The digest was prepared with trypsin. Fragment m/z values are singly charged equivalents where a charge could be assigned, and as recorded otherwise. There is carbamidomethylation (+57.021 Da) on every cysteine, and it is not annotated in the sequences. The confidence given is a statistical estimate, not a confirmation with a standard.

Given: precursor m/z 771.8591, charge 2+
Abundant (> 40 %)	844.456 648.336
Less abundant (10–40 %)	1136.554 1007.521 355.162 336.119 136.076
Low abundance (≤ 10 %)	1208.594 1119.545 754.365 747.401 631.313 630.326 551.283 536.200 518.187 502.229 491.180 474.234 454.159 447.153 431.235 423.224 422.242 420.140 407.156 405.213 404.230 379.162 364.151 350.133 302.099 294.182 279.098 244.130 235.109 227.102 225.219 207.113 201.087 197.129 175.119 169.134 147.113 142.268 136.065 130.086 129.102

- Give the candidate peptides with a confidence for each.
  GDYAEYPVPEQFK (confidence 0.99)

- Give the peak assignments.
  {"y1-H2O+": 129.102, "y1-NH3+": 130.086, "imm Y": 136.076, "y1+": 147.113, "int(PV-CO)": 169.134, "int(PV)": 197.129, "int(AE)": 201.087, "int(YA-CO)": 207.113, "int(PE)": 227.102, "int(YA)": 235.109, "int(DY)": 279.098, "y2+": 294.182, "b3+": 336.119, "int(DYA)": 350.133, "int(PEQ)": 355.162, "int(YAE)": 364.151, "a4+": 379.162, "y3-H2O+": 404.230, "y3-NH3+": 405.213, "b4+": 407.156, "y3+": 422.242, "int(PVPE)": 423.224, "int(PEQF)": 502.229, "b5-H2O+": 518.187, "b5+": 536.200, "y4+": 551.283, "y5-H2O+": 630.326, "y5-NH3+": 631.313, "y5+": 648.336, "y6+": 747.401, "y7+": 844.456, "y8+": 1007.521, "y9-NH3+": 1119.545, "y9+": 1136.554}

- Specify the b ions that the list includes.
  b3, b4 and b5.

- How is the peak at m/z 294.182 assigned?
  Ion y2+ is the peak at m/z 294.182: the last 2 residues (FK), charge 1+.

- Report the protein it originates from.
  Adenylyl cyclase-associated protein (LOC113502194, A0A7E5WFG4, Trichoplusia ni), residues 511 to 523.